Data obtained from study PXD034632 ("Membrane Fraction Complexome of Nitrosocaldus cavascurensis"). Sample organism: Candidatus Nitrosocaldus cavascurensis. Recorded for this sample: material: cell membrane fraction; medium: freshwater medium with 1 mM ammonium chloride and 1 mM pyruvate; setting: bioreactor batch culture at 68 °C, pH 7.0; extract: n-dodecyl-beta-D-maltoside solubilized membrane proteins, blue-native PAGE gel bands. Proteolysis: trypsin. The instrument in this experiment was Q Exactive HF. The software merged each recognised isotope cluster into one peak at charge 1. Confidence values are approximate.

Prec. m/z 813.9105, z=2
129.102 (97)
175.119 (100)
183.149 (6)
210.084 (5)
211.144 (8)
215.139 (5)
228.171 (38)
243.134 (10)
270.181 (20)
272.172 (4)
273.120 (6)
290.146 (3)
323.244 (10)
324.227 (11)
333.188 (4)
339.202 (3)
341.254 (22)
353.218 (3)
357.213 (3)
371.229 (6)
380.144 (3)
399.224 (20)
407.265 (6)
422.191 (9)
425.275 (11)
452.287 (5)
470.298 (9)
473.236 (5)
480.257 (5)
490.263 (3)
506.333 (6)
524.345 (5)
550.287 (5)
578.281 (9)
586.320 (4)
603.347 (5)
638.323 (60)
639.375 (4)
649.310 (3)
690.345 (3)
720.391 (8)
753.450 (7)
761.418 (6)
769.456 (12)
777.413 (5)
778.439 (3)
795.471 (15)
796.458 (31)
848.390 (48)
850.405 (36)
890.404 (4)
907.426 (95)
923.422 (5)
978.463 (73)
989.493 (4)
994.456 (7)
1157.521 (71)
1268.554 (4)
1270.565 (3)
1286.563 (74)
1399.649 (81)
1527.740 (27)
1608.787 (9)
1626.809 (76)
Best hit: unidentified